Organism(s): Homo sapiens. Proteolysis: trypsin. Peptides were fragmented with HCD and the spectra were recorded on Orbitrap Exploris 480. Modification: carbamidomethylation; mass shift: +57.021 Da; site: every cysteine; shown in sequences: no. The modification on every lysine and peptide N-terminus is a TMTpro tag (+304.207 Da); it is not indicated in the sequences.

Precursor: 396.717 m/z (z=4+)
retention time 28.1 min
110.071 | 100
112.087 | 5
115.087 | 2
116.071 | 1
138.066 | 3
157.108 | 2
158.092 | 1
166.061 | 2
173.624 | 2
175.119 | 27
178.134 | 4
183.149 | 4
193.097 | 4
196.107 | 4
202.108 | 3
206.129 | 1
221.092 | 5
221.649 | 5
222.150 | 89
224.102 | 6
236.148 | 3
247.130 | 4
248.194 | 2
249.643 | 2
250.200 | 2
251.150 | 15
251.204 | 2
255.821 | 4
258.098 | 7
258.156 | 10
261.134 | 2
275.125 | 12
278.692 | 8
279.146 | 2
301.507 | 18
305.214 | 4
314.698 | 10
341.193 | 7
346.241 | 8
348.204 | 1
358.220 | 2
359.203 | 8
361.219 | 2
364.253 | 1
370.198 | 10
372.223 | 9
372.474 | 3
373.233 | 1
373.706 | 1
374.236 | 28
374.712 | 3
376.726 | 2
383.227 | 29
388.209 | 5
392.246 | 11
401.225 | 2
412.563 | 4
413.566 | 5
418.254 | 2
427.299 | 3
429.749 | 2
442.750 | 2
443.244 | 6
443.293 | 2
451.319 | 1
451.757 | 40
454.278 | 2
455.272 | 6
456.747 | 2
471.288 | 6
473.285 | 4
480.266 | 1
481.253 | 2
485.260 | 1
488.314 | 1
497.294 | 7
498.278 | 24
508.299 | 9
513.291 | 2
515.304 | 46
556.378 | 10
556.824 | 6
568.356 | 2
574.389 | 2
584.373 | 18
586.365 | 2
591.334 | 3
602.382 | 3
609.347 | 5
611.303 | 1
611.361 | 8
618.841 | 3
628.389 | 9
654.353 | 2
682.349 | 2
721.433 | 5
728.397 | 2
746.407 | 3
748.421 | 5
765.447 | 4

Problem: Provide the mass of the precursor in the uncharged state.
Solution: It is 1582.839 Da, since (m/z − 1.00728) × 4 gives that value.

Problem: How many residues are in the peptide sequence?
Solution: 10 residues in total.

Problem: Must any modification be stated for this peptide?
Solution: Yes, modified as follows: phosphorylation on S1.

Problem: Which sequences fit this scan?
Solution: S(+79.97)PIHHIPSRR, 99%

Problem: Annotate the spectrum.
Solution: 110.07 immonium H | 112.09 immonium R-NH3 | 157.11 y1-H2O | 158.09 y1-NH3 | 175.12 y1 | 247.13 int. HH-CO | 249.64 y4-NH3(2+) | 251.15 int. IH | 255.82 y6(3+) | 258.16 y4(2+) | 275.13 int. HH | 301.51 y7(3+) | 305.21 intact tag | 314.70 y5(2+) | 341.19 int. PSR | 348.20 int. PIH | 361.22 b4-H3PO4(2+) | 372.22 prec-H3PO4(4+) | 372.47 prec-H3PO4(4+) M+1 | 374.71 y6-NH3(2+) | 383.23 y6(2+) | 388.21 int. IHH | 401.23 y3-NH3 | 418.25 y3 | 429.75 b5-H3PO4(2+) | 442.75 y7-H2O(2+) | 443.24 y7-NH3(2+) | 451.76 y7(2+) | 454.28 int. IPSR | 471.29 b2-H3PO4 | 485.26 int. PIHH | 497.29 y4-H2O | 498.28 y4-NH3 | 508.30 y8(2+) | 515.30 y4 | 556.82 y9(2+) | 584.37 b3-H3PO4 | 611.36 y5-NH3 | 628.39 y5 | 654.35 a3 | 682.35 b3 | 721.43 b4-H3PO4 | 748.42 y6-NH3 | 765.45 y6

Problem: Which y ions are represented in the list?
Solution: y1, y3, y4, y5, y6, y7, y8 and y9.

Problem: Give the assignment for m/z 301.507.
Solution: The signal at m/z 301.507 is annotated y7(3+): the last 7 residues (HHIPSRR), charge 3+.